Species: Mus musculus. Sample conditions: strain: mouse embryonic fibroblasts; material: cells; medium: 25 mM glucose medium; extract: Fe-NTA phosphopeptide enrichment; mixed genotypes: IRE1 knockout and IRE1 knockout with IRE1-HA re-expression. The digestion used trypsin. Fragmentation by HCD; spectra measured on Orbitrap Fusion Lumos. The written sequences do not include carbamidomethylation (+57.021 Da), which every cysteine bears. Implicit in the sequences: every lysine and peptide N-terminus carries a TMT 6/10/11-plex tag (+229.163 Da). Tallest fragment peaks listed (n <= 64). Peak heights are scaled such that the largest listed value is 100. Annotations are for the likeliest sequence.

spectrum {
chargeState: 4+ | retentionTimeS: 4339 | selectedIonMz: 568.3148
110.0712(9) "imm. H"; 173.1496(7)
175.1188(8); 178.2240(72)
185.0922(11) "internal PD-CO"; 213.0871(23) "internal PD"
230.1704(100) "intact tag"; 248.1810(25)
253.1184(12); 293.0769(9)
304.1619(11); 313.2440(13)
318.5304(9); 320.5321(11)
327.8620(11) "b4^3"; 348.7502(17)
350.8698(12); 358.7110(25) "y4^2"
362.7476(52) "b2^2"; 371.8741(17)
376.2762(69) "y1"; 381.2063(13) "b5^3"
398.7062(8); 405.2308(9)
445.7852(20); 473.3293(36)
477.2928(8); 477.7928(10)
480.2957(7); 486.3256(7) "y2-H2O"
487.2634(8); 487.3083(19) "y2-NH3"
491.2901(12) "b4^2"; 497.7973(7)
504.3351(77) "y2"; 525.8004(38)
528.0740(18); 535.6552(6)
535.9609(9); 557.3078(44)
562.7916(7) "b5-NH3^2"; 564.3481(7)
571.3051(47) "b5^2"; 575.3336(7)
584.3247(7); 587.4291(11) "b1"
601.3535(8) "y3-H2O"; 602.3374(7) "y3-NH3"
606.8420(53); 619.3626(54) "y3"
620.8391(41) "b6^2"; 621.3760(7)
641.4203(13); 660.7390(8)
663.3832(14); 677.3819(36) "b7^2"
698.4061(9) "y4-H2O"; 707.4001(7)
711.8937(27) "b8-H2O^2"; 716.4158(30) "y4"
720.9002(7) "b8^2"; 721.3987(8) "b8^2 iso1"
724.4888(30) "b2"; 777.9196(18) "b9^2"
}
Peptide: KHPCCVLSNPDQK
Certainty: 0.99
Competing matches: -
Molecular formula: C89[13C]12H167N24[15N]3O27S2 | Mass error: +0.9 ppm | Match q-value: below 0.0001 | Order taken from the database: P3-C4